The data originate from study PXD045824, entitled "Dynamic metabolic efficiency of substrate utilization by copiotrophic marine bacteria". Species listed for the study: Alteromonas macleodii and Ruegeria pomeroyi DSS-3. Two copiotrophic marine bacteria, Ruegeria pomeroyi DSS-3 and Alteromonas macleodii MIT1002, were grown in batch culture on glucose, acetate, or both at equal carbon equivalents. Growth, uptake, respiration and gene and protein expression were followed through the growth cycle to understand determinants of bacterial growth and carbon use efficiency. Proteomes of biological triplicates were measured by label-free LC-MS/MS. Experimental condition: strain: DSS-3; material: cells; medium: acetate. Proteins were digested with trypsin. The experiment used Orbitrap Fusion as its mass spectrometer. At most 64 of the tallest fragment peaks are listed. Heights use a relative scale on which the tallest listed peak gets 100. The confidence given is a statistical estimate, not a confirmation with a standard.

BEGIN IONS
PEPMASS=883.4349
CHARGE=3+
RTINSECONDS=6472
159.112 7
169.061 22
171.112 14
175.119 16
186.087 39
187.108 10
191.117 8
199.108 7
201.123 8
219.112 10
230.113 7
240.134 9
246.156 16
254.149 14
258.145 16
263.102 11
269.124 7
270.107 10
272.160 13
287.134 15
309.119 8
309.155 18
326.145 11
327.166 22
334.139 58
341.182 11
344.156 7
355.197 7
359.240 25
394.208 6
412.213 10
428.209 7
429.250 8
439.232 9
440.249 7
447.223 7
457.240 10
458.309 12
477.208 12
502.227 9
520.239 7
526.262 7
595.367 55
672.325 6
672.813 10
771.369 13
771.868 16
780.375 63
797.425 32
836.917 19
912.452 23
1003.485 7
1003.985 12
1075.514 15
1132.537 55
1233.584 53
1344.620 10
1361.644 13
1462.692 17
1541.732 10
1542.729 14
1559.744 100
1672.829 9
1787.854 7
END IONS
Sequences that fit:
- GQTGLSVAFDLPTQTGYDSDHVLAR - 99%
PTMs: none | Monoisotopic mass: 2647.2878 Da | Intensity explained: 92% | Cleavages seen: 20 of 24 | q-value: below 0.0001 | Neutral mass: 2647.283 Da
Fragment annotation:
mz,ion
1559.744,y14
780.375,y14^2
334.139,internal-AFD
595.367,y5
1132.537,y10
1233.584,y11
186.087,b2
797.425,y7
359.240,y3
912.452,y8
327.166,internal-PTQ
169.061,b2-NH3
836.917,y15^2
309.155,internal-PTQ-H2O
1462.692,y13
175.119,y1
246.156,y2
258.145,internal-GLS
771.868,y14-NH3^2
1075.514,y9
287.134,b3
171.112,internal-GL
254.149,internal-TGL-H2O
1542.729,y14-NH3
771.369,y14-H2O^2
1361.644,y12
272.160,internal-TGL
458.309,y4
1003.985,y18^2 13C
263.102,internal-FD
326.145,b4-H2O
219.112,internal-AF
187.108,internal-SV
1541.732,y14-H2O
672.813,y12-NH3^2
270.107,b3-NH3
457.240,b5
1344.620,y12-NH3
439.232,b5-H2O
240.134,internal-GLS-H2O
1672.829,y15
191.117,internal-AF-CO
201.123,internal-LS
230.113,internal-QT
1003.485,y18^2
1787.854,y16
440.249,internal-LPTQ
269.124,b3-H2O
526.262,b6-H2O
344.156,b4
199.108,internal-PT
159.112,internal-SV-CO
447.223,internal-AFDL
672.325,y12-H2O^2